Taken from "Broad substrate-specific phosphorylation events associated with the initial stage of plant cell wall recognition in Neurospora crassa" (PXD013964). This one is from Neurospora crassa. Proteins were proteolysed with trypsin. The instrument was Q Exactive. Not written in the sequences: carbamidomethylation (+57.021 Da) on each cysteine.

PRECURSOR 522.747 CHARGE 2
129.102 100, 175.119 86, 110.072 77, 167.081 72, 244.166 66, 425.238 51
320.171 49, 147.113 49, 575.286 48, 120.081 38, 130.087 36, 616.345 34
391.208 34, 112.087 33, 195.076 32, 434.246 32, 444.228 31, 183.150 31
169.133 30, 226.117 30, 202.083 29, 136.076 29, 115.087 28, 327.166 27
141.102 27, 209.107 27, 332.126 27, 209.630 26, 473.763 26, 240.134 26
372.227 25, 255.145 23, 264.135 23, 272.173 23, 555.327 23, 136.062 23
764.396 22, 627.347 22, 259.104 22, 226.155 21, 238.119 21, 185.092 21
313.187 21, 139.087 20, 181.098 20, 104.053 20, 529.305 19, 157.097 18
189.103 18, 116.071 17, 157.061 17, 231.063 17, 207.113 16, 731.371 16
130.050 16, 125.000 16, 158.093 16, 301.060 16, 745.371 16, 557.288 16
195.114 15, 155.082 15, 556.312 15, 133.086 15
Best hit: S(ph)IHAPSPQK
Probability: 99%
Theoretical neutral mass: 1043.4801 Da | Cleavages seen: 5 of 8 | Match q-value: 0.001 | From protein: Inner centromere protein ARK-binding domain-containing protein (NCU05211, Q7S9C3) | Taxon: Neurospora crassa
What each peak is: immonium H 110.07, y1-H2O 129.10, y1-NH3 130.09, y1 147.11, b3-H3PO4 320.17, y3 372.23, b4-H3PO4 391.21, precursor-H3PO4^2+ 473.76, y5 556.31, b6-H3PO4 575.29, y6 627.35, y7 764.40